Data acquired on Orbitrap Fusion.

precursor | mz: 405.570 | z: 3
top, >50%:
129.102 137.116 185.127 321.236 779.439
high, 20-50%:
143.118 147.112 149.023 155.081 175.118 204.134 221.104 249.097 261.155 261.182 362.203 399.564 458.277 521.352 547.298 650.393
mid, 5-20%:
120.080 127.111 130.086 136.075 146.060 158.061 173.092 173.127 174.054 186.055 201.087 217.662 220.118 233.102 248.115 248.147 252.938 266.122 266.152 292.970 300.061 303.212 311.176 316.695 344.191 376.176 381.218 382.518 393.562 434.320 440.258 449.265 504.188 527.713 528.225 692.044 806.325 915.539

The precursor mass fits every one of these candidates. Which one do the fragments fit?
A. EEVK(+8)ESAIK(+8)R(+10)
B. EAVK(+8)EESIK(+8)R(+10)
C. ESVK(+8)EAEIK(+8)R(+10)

Option B. Series b and y, matched ions: 4 for A, 11 for B and 4 for C.

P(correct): 0.99
Ions assigned:
ion	m/z
y6	779.439
y2	321.236
y1	185.127
y7++	458.277
y4	521.352
prec-H2O+++	399.564
y5	650.393
b5-H2O	547.298
y4++	261.182
y3	434.320
y7-H2O++	449.265
y6-H2O++	381.218
a2	173.092
y7	915.539
b2	201.087
y5-H2O++	316.695
y3++	217.662